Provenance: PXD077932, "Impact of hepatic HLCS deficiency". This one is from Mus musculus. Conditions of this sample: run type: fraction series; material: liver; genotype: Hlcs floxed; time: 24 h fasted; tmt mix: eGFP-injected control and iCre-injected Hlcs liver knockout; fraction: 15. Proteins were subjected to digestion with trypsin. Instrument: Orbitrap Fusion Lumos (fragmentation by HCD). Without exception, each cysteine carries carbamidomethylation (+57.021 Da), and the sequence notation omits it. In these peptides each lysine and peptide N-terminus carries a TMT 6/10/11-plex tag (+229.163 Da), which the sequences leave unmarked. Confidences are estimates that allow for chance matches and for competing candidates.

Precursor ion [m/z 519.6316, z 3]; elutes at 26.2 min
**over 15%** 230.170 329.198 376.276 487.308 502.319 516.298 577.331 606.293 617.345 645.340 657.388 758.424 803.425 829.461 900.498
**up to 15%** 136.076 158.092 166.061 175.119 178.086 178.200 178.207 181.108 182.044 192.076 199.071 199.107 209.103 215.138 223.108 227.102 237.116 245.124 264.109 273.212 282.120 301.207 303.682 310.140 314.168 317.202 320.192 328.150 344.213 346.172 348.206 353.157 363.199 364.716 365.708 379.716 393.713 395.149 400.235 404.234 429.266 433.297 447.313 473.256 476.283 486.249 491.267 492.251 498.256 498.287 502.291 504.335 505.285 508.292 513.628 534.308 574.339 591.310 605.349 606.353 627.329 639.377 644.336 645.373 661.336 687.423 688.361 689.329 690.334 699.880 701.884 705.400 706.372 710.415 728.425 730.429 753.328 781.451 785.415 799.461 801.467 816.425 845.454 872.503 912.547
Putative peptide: AQSELAAH[+15.9949]QK 0.90
Mods: oxidation on H8; Formula: C61[13C]8H115N17[15N]2O21; Mass error: +0.4 ppm; Cleavages seen: 9 of 9; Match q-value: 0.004; Protein: Proteasome subunit alpha type-1 (Psma1, Q9R1P4); Residues: 52-61
Identified fragments:
376.276,y1
504.335,y2
657.388,y3
329.198,y3^2
728.425,y4
364.716,y4^2
799.461,y5
400.235,y5^2
912.547,y6
301.207,b1
429.266,b2
516.298,b3
645.340,b4
758.424,b5
829.461,b6
900.498,b7
591.310,b9^2
487.308,y2-17
639.377,y3-18
710.415,y4-18
498.287,b3-18
627.329,b4-18
273.212,a1
617.345,a4
730.429,a5
801.467,a6
872.503,a7
513.628,parent-18^3
282.120,int H[+15.9949]Q
314.168,int ELA
353.157,int AH[+15.9949]Q
230.170,tag ion